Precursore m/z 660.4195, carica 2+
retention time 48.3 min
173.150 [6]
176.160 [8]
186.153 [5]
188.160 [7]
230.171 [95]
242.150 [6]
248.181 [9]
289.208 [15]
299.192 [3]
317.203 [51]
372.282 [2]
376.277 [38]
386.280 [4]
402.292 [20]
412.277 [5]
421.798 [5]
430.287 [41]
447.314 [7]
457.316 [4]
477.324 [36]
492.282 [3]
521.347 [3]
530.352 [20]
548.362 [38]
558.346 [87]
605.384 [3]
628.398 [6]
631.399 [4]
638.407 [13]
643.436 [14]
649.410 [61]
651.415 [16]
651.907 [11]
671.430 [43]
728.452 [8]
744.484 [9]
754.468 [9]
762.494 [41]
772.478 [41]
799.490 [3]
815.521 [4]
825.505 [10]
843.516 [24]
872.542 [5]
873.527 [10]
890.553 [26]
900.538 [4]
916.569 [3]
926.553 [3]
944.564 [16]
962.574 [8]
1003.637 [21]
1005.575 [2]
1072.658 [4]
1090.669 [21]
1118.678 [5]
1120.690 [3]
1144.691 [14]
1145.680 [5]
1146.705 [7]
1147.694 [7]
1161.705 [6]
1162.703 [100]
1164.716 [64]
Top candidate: [TMT6plex]-SLQLTATK[TMT6plex]
Estimated confidence: 98%
PTMs: a TMT 6/10/11-plex tag on the N-terminus and a TMT 6/10/11-plex tag on K8
Elemental formula: C53[13C]8H108N12[15N]2O17
Precursor mass error: +1.4 ppm
Matched intensity: 70%
Residues whose order the peaks leave open: none
Peaks accounted for:
- whole tag, 230.171
- b3, 558.346
- y4, 649.410
- b1, 317.203
- b4, 671.430
- b2, 430.287
- y5, 762.494
- b5, 772.478
- y1, 376.277
- y3, 548.362
- y2, 477.324
- y6, 890.553
- b6, 843.516
- y7, 1003.637
- a2, 402.292
- a3, 530.352
- prec-18^2, 651.415
- b7, 944.564
- a1, 289.208
- a4, 643.436
- prec-17^2, 651.907
- y6-17, 873.527
- b6-18, 825.505
- y5-18, 744.484
- b5-18, 754.468
- internal LQ, 242.150
- b2-18, 412.277
- y6-18, 872.542
- a6, 815.521
- y4-18, 631.399
- b7-18, 926.553
- a7, 916.569

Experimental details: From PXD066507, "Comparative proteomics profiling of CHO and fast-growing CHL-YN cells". Material from Cricetulus griseus was analysed. Digestion protease: trypsin. Fragmentation was carried out by HCD, with Orbitrap Fusion Lumos as the instrument.